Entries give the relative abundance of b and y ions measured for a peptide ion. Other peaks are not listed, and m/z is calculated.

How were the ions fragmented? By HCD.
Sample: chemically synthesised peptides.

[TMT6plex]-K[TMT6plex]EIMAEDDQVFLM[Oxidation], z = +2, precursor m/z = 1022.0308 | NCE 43
m=166.0532 h=79 y1
m=279.1373 h=32 y2
m=426.2057 h=2 y3
m=580.8411 h=23 b6 2+
m=587.4281 h=22 b1
m=638.3546 h=42 b7 2+
m=695.8680 h=100 b8 2+
m=716.4707 h=30 b2
m=759.8973 h=22 b9 2+
m=829.5547 h=15 b3
m=960.5953 h=12 b4
m=1031.6323 h=7 b5
m=1160.6749 h=4 b6
m=1275.7019 h=5 b7
m=1390.7289 h=12 b8
m=1518.7875 h=2 b9

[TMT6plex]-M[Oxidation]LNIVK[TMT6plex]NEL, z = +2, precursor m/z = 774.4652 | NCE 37
m=377.2056 h=50 b1
m=604.3326 h=17 b3
m=708.9179 h=17 b8 2+
m=717.4167 h=17 b4
m=732.4453 h=100 y4
m=831.5137 h=83 y5
m=944.5978 h=33 y6
m=1058.6407 h=50 y7
m=1171.7247 h=50 y8

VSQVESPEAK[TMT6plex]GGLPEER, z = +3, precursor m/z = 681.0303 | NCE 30
m=175.1190 h=16 y1
m=187.1077 h=3 b2
m=265.6321 h=2 y4 2+
m=304.1616 h=8 y2
m=315.1663 h=21 b3
m=414.2347 h=6 b4
m=530.2569 h=8 y4
m=543.2773 h=5 b5
m=557.8245 h=3 y8 2+
m=593.3431 h=11 y9 2+
m=657.8644 h=6 y10 2+
m=671.3642 h=3 b11 2+
m=700.3624 h=5 y6
m=706.3907 h=81 y11 2+
m=749.9068 h=66 y12 2+
m=757.3839 h=10 y7
m=814.4281 h=100 y13 2+
m=863.9623 h=61 y14 2+
m=927.9916 h=10 y15 2+
m=971.5076 h=10 y16 2+

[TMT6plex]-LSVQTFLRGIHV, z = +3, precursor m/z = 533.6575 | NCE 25
m=118.0863 h=5 y1
m=255.1452 h=19 y2
m=421.2558 h=2 y7 2+
m=425.2507 h=2 y4
m=430.2863 h=2 b2
m=471.7796 h=3 y8 2+
m=529.3547 h=12 b3
m=535.8089 h=2 y9 2+
m=581.3518 h=2 y5
m=587.8609 h=5 b8 2+
m=616.3716 h=5 b9 2+
m=657.4133 h=5 b4
m=672.9137 h=100 b10 2+
m=694.4359 h=5 y6
m=741.4431 h=31 b11 2+
m=758.4610 h=3 b5
m=841.5043 h=3 y7
m=942.5519 h=6 y8